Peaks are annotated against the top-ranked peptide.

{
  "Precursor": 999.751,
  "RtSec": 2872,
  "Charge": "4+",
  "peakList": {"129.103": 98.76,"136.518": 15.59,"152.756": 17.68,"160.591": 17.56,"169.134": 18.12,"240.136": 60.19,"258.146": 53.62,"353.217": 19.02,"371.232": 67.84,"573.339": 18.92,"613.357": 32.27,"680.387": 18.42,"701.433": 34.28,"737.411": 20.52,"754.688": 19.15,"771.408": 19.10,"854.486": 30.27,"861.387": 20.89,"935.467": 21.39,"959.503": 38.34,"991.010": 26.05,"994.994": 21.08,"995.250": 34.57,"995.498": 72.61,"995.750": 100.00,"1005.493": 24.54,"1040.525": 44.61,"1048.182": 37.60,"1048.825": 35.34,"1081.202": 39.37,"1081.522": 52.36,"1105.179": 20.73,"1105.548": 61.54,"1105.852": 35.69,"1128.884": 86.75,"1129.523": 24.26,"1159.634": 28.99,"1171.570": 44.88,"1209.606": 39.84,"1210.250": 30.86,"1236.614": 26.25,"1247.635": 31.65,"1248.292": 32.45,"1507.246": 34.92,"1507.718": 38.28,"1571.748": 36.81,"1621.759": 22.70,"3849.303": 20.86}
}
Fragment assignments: y5 at 573.339, y6 +K at 701.433, y10 at 1159.634, y12^2 +LS at 680.387, y18^2 at 1040.525, y26^2 at 1507.246, y27^2 +E at 1571.748, y27^3 at 1048.182, y28^3 +V at 1081.202, y31^3 +EAA at 1171.570, y33^4 +LI at 935.467, b2 +EK at 258.146, b3 +L at 371.232, b5 +IE at 613.357, b8 +AAV at 854.486, y1-18 at 129.103, b2-18 at 240.136, b3-18 at 353.217, b7-18 at 737.411, precursor-18^4 at 995.250, precursor-17^4 at 995.498, precursor-17^4+i at 995.750
Candidates, best first:
1. EKLIEAAVEADDELMMKYLEGEELSSEEIKQGLQK | 90%
Calculated mass: 3994.9643 Da
Intensity explained: 54%
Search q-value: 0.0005
Residues the ladder does not order: E1-K2, A10-K17, Y18-E23, L24-S25, S26-I29, Q31-K35

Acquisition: Sample species: Desulfofundulus sp. TPOSR. Proteins were subjected to digestion with trypsin. Instrument = Orbitrap Exploris 480; fragmentation = HCD.